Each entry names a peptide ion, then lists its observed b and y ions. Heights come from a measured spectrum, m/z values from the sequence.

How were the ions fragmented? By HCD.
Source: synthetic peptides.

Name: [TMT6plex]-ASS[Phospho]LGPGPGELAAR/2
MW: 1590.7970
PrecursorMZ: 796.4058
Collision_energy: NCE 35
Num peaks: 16
175.119 83 y1
246.156 11 y2
301.207 100 b1
317.193 17 y3
357.201 4 y7^2
388.239 48 b2
430.277 57 y4
559.320 8 y5
616.341 6 y6
713.394 33 y7
725.343 19 b5
770.416 15 y8
867.468 66 y9
879.417 9 b7
924.490 82 y10
1037.574 54 y11

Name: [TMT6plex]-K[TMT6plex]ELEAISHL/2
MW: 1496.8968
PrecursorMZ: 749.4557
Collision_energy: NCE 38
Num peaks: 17
269.161 86 y2
356.193 54 y3
469.277 6 y4
479.802 56 b4^2
515.321 100 b5^2
540.314 8 y5
571.863 62 b6^2
587.428 12 b1
615.379 92 b7^2
683.908 26 b8^2
716.471 16 b2
782.441 3 y7
829.555 12 b3
958.597 49 b4
1029.635 67 b5
1142.719 43 b6
1229.751 44 b7

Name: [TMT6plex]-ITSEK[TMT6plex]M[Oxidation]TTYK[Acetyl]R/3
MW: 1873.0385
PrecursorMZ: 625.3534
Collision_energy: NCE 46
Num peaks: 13
175.119 100 y1
343.254 53 b1
345.224 12 y2
444.302 24 b2
508.288 23 y3
509.321 19 b5^2
531.334 18 b3
609.336 58 y4
633.362 4 b7^2
660.377 24 b4
683.886 3 b8^2
710.383 13 y5
766.403 2 y10^2

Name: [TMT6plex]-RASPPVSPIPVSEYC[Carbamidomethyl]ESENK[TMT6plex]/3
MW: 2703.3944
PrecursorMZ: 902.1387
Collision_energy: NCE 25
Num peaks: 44
369.727 2 b5^2
376.276 10 y1
386.271 2 b1
419.261 6 b6^2
457.308 1 b2
462.777 13 b7^2
490.319 17 y2
498.237 6 y6^2
511.303 15 b8^2
544.340 8 b3
567.845 100 b9^2
579.769 5 y7^2
616.372 9 b10^2
619.361 11 y3
665.906 29 b11^2
687.806 4 y9^2
706.393 27 y4
709.422 13 b12^2
737.340 1 y10^2
773.943 34 b13^2
785.866 85 y11^2
835.436 19 y5
837.514 9 b6
855.475 26 b14^2
890.935 8 y13^2
924.546 16 b7
934.451 7 y14^2
935.490 17 b15^2
995.467 26 y6
1000.011 24 b16^2
1032.511 1 y16^2
1043.527 9 b17^2
1081.038 13 y17^2
1108.049 11 b18^2
1134.683 47 b9
1158.530 19 y7
1165.070 4 b19^2
1287.572 8 y8
1330.804 5 b11
1374.604 19 y9
1417.836 2 b12
1473.673 3 y10
1546.879 3 b13
1570.726 30 y11

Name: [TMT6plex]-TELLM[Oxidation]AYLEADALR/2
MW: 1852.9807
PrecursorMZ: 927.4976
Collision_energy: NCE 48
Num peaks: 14
175.119 87 y1
288.203 10 y2
331.218 46 b1
359.240 78 y3
460.260 100 b2
474.267 5 y4
573.345 51 b3
674.347 3 y6
686.429 27 b4
787.431 2 y7
833.464 3 b5
904.501 2 b6
950.494 2 y8
1021.531 5 y9

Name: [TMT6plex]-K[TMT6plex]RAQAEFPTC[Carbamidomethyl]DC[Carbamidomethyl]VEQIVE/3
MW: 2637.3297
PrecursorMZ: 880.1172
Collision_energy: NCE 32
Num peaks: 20
148.060 16 y1
247.129 26 y2
294.218 1 b1^2
360.213 3 y3
471.816 2 b4^2
507.335 3 b5^2
571.856 25 b6^2
587.428 5 b1
645.390 48 b7^2
693.917 8 b8^2
744.440 37 b9^2
824.456 11 b10^2
881.969 100 b11^2
961.984 52 b12^2
1011.519 32 b13^2
1076.040 56 b14^2
1140.069 46 b15^2
1142.705 4 b6
1196.611 5 b16^2
1289.773 5 b7

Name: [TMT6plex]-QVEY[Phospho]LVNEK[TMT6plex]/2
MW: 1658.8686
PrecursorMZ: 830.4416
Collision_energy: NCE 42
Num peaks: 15
358.229 71 b1
376.276 100 y1
457.297 22 b2
505.318 14 y2
586.340 31 b3
619.361 19 y3
718.430 9 y4
829.369 19 b4
831.514 5 y5
942.453 8 b5
1041.522 4 b6
1074.543 1 y6
1203.586 1 y7
1284.607 2 b8
1302.654 3 y8

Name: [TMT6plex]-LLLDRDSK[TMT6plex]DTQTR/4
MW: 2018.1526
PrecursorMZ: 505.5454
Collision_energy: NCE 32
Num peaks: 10
175.119 17 y1
445.911 67 y9^3
456.338 33 b2
478.292 17 b6^2
505.636 100 b9^3
532.799 33 y7^2
582.005 17 b11^3
590.312 33 y8^2
615.688 33 b12^3
684.449 33 b4

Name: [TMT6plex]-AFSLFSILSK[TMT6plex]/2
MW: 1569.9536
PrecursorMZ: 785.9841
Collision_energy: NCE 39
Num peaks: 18
301.207 100 b1
376.276 67 y1
448.276 51 b2
463.308 70 y2
535.308 66 b3
576.392 50 y3
648.392 44 b4
689.476 16 y4
776.508 29 y5
795.460 32 b5
882.492 35 b6
923.576 21 y6
995.576 12 b7
1036.660 7 y7
1108.660 11 b8
1123.692 8 y8
1195.692 3 b9
1270.761 7 y9

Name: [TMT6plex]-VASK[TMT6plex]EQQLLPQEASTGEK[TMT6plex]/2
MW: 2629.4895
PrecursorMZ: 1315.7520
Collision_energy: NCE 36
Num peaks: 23
329.239 9 b1
376.276 27 y1
400.276 8 b2
487.308 4 b3
505.318 5 y2
562.340 17 y3
663.387 13 y4
728.450 10 b9^2
750.419 18 y5
821.457 18 y6
844.566 10 b4
950.499 9 y7
973.608 16 b5
1072.602 4 y15^2
1101.667 13 b6
1151.636 8 y17^2
1175.611 100 y9
1229.725 34 b7
1288.695 18 y10
1342.809 45 b8
1401.779 10 y11
1455.894 50 b9
1810.047 4 b12

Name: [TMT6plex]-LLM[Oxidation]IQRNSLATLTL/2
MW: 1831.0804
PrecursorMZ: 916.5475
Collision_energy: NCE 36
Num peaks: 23
132.102 6 y1
233.150 51 y2
343.254 100 b1
346.234 3 y3
447.281 2 y4
456.338 54 b2
557.834 4 b7^2
601.350 11 b8^2
603.374 15 b3
657.892 17 b9^2
693.410 30 b10^2
716.458 9 b4
743.934 52 b11^2
800.476 17 b12^2
844.516 8 b5
851.000 14 b13^2
988.579 8 y9
1116.637 9 y10
1229.721 11 y11
1376.757 2 y12
1385.814 3 b10
1486.861 2 b11
1489.841 3 y13

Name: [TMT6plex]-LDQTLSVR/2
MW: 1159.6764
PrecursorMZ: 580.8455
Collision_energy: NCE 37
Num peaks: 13
175.119 100 y1
274.187 6 y2
343.254 22 b1
361.219 8 y3
458.281 61 b2
474.303 6 y4
575.351 8 y5
586.340 30 b3
687.387 57 b4
703.410 63 y6
800.472 26 b5
818.437 31 y7
887.504 42 b6

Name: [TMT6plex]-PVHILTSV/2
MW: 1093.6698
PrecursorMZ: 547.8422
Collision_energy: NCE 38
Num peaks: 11
118.086 2 y1
205.118 11 y2
306.166 3 y3
338.721 44 b4^2
395.263 11 b5^2
426.291 36 b2
445.787 4 b6^2
489.303 2 b7^2
563.350 100 b3
676.434 19 b4
789.518 6 b5